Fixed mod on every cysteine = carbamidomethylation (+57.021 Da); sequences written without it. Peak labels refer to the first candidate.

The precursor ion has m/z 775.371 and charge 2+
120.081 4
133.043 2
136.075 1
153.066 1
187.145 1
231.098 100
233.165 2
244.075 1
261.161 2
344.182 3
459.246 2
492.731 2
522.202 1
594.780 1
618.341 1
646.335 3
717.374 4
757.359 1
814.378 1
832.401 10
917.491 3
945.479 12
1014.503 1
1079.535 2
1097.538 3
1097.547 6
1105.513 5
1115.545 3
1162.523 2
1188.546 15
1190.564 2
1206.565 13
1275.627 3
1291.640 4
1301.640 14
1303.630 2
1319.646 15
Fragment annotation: 120.081 (Imm-F), 133.043 (Imm-C(cam)), 231.098 (y(2)), 233.165 (a(2)), 261.161 (b(2)), 344.182 (y(3)), 594.780 (y(10)++), 618.341 (a(5)), 646.335 (b(5)), 717.374 (b(6)), 832.401 (b(7)), 917.491 (a(8)), 945.479 (b(8)), 1105.513 (b(9)), 1188.546 (y(10)), 1206.565 (b(10)), 1301.640 (b(11)-H2O), 1319.646 (b(11))
Top hit: LFTFHADICTLPD (0.99)
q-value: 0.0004
Protein: Albumin (ALB, P02769)
Residues: 529-541
Neutral mass: 1548.727 Da

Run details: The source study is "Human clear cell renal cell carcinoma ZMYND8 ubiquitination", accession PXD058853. The sample material stems from Homo sapiens. Sample conditions: strain: HEK293T; material: cell lysate immunoprecipitate; genotype: overexpression of tagged ZMYND8, ubiquitin and SPOP. Enzyme: trypsin. Instrument used: LTQ Orbitrap Elite. Where isotope peaks gave a fragment's charge, it was converted to its singly charged m/z.